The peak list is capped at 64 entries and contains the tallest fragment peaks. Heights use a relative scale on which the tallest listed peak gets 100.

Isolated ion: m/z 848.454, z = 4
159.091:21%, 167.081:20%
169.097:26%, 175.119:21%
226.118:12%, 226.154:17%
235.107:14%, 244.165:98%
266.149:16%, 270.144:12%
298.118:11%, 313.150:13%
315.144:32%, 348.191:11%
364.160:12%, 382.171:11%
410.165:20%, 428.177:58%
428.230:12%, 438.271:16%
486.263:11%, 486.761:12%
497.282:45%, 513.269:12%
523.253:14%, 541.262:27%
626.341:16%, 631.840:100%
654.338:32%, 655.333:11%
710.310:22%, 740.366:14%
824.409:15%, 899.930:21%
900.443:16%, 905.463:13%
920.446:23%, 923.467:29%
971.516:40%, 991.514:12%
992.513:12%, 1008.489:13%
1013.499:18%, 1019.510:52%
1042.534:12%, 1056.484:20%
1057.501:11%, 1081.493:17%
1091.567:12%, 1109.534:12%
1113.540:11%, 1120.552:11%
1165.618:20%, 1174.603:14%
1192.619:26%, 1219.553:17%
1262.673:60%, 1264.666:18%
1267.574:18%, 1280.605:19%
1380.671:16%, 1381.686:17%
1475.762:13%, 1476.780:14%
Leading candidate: LGVPAPATSEPATPSVPAGSDLLPPSAGDNAPLVPK 60%
Fragment assignments: internal-PAG = 226.118 | y2-H2O = 226.154 | y2 = 244.165 | internal-PAP = 266.149 | internal-PAT = 270.144 | internal-PAGS = 313.150 | internal-PAGSD = 428.177 | b5 = 438.271 | internal-PAGSDL = 541.262 | y13++ = 631.840 | b10-H2O = 905.463 | b12 = 1091.567 | y12 = 1165.618 | b13-H2O = 1174.603 | b13 = 1192.619 | y13 = 1262.673 | b16 = 1475.762

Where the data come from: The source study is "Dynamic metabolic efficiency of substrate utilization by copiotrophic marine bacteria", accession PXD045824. Organisms in this study: Alteromonas macleodii and Ruegeria pomeroyi DSS-3. The sample: strain: DSS-3; material: cells; medium: acetate. The digesting enzyme was trypsin. Instrument for these spectra: Orbitrap Fusion.